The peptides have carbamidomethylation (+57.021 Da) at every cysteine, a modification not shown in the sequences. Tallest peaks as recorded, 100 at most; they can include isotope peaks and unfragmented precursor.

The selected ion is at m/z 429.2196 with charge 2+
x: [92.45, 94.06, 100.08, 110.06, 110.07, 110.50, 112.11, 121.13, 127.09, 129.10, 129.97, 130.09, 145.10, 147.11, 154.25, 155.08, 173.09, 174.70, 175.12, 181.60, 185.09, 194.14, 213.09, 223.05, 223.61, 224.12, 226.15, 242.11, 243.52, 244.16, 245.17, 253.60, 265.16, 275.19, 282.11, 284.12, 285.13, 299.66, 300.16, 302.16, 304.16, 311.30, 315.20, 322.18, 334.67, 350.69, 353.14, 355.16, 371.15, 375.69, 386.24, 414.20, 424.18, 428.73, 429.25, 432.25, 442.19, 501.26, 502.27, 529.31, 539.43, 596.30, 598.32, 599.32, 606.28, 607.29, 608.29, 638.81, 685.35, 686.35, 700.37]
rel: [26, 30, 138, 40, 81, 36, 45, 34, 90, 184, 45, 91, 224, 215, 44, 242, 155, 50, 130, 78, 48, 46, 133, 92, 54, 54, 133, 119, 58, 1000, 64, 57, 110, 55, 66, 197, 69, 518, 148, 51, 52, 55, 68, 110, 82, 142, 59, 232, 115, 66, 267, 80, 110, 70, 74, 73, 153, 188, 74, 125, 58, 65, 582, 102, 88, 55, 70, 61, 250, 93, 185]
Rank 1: ATSPDAAPK
How sure: high, 99%
Share of listed intensity explained: 62%
Backbone bonds with an ion: 7 of 8
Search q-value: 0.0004
From protein: E3 ubiquitin/ISG15 ligase TRIM25 (Trim25, Q61510)
Position in protein: 422-430
Protein's organism: Mus musculus
Neutral mass: 856.425 Da
Order taken from the database: A1-T2
Peak labels:
129.10  y1-H2O
130.09  y1-NH3
145.10  a2
147.11  y1
155.08  b2-H2O
173.09  b2
185.09  int(SP)
213.09  int(PD)
226.15  y2-H2O
242.11  b3-H2O
244.16  y2
245.17  y2 13C
284.12  int(PDA)
285.13  int(PDA) 13C
299.66  y6^2
300.16  y6^2 13C
315.20  y3
355.16  int(PDAA)
371.15  int(SPDA)
386.24  y4
501.26  y5
502.27  y5 13C
598.32  y6
599.32  y6 13C
685.35  y7
686.35  y7 13C

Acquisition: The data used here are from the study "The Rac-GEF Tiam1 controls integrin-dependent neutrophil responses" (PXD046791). The sample was prepared from Mus musculus. Sample details: material: neutrophils; treatment: fMLP; bait GST-Rac1-G15A; extract: GST-Rac1-G15A pull-down, high-pH reversed-phase fractions. Peptides were generated by digestion with trypsin. For these measurements the instrument was Orbitrap Fusion Lumos and fragmentation was done by HCD.